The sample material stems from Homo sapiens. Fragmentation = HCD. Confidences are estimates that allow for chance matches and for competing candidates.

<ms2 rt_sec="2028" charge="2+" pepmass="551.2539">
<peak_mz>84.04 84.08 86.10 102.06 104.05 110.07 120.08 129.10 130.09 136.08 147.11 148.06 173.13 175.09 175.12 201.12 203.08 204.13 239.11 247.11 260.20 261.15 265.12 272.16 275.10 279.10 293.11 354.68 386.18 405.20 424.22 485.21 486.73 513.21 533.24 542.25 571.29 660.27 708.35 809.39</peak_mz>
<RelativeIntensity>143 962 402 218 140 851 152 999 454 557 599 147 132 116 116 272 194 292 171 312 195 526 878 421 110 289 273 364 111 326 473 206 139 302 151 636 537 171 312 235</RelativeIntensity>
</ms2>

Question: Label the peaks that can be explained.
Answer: 84.04 = immonium E-H2O, 84.08 = immonium K-NH3, 102.06 = a_1, 110.07 = immonium H, 120.08 = immonium F, 129.10 = y_1-H2O, 130.09 = y_1-NH3, 136.08 = immonium Y, 147.11 = y_1, 204.13 = y_2, 239.11 = internal-TH, 261.15 = y_3, 265.12 = a_2, 275.10 = b_2-H2O, 293.11 = b_2, 354.68 = y_6++, 386.18 = internal-THF, 405.20 = y_7++, 424.22 = y_4, 486.73 = y_8++, 513.21 = b_4-H2O, 542.25 = precursor-H2O++, 571.29 = y_5, 660.27 = b_5-H2O, 708.35 = y_6, 809.39 = y_7

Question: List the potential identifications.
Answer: EYTHFYGGK, firm

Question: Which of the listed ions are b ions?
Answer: b2.

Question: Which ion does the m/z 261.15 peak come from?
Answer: The peak at m/z 261.15 is the ion y_3, which here means the last 3 residues (GGK), charge 1+.

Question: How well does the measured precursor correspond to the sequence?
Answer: Error +0.5 ppm vs. calculated m/z 551.2536.

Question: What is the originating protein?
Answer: RING-type E3 ubiquitin-protein ligase PPIL2 (PPIL2, Q13356), residues 17 to 25.